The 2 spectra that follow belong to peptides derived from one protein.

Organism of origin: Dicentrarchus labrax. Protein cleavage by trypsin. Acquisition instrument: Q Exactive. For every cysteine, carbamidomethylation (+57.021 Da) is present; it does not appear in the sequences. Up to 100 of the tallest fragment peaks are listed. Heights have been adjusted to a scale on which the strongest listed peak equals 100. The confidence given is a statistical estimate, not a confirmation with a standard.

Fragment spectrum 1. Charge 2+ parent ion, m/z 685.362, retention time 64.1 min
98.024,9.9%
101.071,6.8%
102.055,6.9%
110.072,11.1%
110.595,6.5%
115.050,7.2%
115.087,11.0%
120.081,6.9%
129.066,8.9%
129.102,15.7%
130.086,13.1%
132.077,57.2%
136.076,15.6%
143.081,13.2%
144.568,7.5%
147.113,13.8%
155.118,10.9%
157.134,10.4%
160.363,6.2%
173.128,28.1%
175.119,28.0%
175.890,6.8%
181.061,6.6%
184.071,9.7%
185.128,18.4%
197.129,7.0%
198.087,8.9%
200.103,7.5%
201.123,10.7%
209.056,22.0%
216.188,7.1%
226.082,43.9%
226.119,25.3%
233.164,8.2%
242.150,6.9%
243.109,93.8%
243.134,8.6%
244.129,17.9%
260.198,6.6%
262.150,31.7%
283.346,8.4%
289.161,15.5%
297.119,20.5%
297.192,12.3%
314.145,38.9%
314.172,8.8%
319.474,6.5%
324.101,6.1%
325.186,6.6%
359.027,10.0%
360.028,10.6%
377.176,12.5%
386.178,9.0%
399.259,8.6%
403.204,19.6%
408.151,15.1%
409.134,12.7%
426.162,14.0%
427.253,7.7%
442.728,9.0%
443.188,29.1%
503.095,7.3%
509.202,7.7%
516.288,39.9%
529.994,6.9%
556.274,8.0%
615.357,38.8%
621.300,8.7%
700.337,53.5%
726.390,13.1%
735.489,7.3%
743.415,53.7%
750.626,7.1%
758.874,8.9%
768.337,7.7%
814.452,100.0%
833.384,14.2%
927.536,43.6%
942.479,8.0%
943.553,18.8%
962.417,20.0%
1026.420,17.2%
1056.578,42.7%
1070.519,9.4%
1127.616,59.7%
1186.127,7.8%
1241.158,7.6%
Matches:
#1 NQAELAQVLNNR, probability 99%
Peak labels: y1 = 175.12, y2 = 289.16, y3 = 403.20, y4 = 516.29, y5 = 615.36, y6 = 743.42, y7 = 814.45, y8 = 927.54, y9 = 1056.58, y10 = 1127.62, b2 = 243.11, b3 = 314.15, b4 = 443.19, b5 = 556.27, y3-17 = 386.18, y6-17 = 726.39, b2-17 = 226.08, b3-17 = 297.12, b4-17 = 426.16, internal-LA-28 = 157.13, internal-LA = 185.13, internal-QA = 200.10, internal-EL = 243.13, internal-AEL = 314.17, imm(Q) = 101.07, imm(E) = 102.06

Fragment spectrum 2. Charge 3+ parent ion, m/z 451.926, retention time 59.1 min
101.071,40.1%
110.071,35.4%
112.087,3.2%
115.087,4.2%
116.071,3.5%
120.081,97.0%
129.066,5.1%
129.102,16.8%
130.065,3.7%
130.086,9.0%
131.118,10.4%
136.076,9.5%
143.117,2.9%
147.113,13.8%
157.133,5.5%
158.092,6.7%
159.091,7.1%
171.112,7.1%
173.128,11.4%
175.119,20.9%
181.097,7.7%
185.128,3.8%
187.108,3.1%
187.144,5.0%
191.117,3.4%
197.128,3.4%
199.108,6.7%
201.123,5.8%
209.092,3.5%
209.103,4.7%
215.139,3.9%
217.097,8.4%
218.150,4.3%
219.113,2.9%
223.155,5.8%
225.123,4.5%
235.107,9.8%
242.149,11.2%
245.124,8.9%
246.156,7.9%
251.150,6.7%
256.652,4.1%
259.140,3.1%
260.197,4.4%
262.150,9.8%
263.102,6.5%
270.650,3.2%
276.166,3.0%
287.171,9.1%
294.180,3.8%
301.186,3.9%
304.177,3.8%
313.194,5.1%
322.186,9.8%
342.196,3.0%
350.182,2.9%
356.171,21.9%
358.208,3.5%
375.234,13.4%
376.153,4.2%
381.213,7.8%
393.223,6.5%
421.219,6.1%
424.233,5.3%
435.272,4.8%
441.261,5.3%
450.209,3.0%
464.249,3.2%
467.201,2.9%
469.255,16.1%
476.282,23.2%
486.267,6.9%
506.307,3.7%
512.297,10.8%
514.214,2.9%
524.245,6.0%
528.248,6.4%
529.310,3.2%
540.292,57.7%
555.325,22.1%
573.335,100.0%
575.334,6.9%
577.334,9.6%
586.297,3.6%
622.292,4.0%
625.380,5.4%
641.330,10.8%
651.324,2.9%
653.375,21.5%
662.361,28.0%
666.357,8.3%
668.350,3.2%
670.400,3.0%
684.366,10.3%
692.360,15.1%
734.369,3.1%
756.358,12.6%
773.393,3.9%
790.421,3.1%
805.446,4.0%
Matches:
#1 FAHLAIQPTISR, probability 99%
Peak labels: y1 = 175.12, y2 = 262.15, y3 = 375.23, y4 = 476.28, y5 = 573.34, y5^2 = 287.17, b2 = 219.11, b3 = 356.17, b4 = 469.26, b5 = 540.29, b5^2 = 270.65, b6 = 653.38, y1-17 = 158.09, y2-17 = 245.12, y3-17 = 358.21, y5-18 = 555.33, y6-17 = 684.37, y6-18^2 = 342.20, a2 = 191.12, a4 = 441.26, a5 = 512.30, a6 = 625.38, internal-LA-28 = 157.13, internal-PT-28 = 171.11, internal-IS-28 = 173.13, internal-PT-18 = 181.10, internal-LA = 185.13, internal-TI-28 = 187.14, internal-TI-18 = 197.13, internal-PT = 199.11, internal-IS = 201.12, internal-AH = 209.10, internal-TI = 215.14, internal-HL-28 = 223.16, internal-IQ = 242.15, internal-HL = 251.15, internal-AHL = 322.19, internal-AHLA = 393.22, internal-HLAI = 435.27, imm(Q) = 101.07, imm(H) = 110.07, imm(R-17) = 112.09, imm(F) = 120.08

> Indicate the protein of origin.
Myeloid-specific peroxidase (mpx, A0A8C4GX97).

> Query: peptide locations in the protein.
FAHLAIQPTISR (486-497), NQAELAQVLNNR (599-610).

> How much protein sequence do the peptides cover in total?
24 of its 900 residues (3%).